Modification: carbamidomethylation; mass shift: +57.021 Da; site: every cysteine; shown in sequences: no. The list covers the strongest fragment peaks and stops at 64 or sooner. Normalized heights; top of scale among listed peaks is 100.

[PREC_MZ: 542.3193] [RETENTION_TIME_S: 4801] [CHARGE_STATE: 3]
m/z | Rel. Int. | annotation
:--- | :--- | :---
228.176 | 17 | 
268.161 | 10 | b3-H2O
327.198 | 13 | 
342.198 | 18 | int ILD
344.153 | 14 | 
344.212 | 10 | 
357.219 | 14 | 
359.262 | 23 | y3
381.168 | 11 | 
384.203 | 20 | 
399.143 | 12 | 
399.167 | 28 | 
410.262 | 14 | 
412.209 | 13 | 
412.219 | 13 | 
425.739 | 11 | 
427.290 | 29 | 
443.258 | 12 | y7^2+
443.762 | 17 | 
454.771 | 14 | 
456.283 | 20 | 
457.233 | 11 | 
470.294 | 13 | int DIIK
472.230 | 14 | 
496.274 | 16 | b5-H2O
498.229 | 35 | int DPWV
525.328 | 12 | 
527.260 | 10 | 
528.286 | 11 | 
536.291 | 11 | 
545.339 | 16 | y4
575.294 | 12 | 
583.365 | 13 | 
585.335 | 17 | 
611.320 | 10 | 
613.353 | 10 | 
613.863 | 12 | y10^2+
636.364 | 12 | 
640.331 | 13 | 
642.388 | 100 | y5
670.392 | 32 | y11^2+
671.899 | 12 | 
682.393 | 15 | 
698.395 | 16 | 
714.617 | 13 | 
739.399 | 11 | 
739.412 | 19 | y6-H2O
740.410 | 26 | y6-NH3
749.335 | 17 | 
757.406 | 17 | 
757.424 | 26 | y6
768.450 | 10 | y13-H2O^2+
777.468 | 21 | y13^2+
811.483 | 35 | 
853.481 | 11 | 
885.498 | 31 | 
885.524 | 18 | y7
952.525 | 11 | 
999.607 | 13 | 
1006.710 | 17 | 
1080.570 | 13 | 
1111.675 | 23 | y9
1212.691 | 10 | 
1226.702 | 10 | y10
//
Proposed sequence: ATILDIIKDPWVLK (confident)
Molecular formula: C78H129N17O20
Bond coverage: 9 of 13
Precursor neutral mass: 1623.936 Da

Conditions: The sample: organism: Macaca fascicularis; material: sperm. The digest was prepared with trypsin. The measurements were made on timsTOF Pro.